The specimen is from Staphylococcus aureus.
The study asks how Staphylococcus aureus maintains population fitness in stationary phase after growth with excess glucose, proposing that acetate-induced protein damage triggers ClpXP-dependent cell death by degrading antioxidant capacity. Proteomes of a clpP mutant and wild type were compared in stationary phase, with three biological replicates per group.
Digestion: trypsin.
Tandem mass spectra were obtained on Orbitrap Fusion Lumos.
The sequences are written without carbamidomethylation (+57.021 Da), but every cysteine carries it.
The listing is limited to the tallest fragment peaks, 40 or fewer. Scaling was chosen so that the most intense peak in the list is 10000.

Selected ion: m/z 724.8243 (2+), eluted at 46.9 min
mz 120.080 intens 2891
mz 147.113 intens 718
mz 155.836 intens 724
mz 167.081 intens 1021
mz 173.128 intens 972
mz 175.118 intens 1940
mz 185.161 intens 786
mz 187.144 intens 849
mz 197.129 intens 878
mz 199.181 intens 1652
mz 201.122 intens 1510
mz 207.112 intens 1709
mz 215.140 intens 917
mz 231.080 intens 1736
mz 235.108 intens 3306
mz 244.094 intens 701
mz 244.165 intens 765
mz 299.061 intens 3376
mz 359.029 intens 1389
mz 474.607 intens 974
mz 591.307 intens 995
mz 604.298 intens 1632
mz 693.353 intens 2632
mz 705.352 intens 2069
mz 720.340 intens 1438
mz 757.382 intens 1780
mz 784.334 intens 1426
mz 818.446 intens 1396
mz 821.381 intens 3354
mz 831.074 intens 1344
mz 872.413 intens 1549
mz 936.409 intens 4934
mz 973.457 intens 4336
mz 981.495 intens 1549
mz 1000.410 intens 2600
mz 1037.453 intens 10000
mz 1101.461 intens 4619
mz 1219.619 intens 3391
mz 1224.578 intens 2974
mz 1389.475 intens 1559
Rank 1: FSITDTSM[Oxidation]M[Oxidation]LDR (90%)
PTMs: oxidation on M8 and oxidation on M9; Molecular formula: C59H97N15O23S2; Theoretical neutral mass: 1447.6323 Da; Precursor mass error: +1.2 ppm; Matched intensity: 45%; Backbone bonds with an ion: 5 of 11; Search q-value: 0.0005; Residues the ladder does not order: F1-S2, D5-T6, S7-D11
Identified fragments:
mz 120.080 intens 2891 imm F
mz 147.113 intens 718 ?
mz 155.836 intens 724 ?
mz 167.081 intens 1021 ?
mz 173.128 intens 972 ?
mz 175.118 intens 1940 y1
mz 185.161 intens 786 ?
mz 187.144 intens 849 ?
mz 197.129 intens 878 ?
mz 199.181 intens 1652 ?
mz 201.122 intens 1510 ?
mz 207.112 intens 1709 a2
mz 215.140 intens 917 ?
mz 231.080 intens 1736 ?
mz 235.108 intens 3306 b2
mz 244.094 intens 701 ?
mz 244.165 intens 765 ?
mz 299.061 intens 3376 ?
mz 359.029 intens 1389 ?
mz 474.607 intens 974 ?
mz 591.307 intens 995 ?
mz 604.298 intens 1632 ?
mz 693.353 intens 2632 ?
mz 705.352 intens 2069 ?
mz 720.340 intens 1438 y6-CH4SO
mz 757.382 intens 1780 ?
mz 784.334 intens 1426 y6
mz 818.446 intens 1396 ?
mz 821.381 intens 3354 y7-CH4SO
mz 831.074 intens 1344 ?
mz 872.413 intens 1549 ?
mz 936.409 intens 4934 y8-CH4SO
mz 973.457 intens 4336 ?
mz 981.495 intens 1549 ?
mz 1000.410 intens 2600 y8
mz 1037.453 intens 10000 y9-CH4SO
mz 1101.461 intens 4619 y9
mz 1219.619 intens 3391 ?
mz 1224.578 intens 2974 ?
mz 1389.475 intens 1559 ?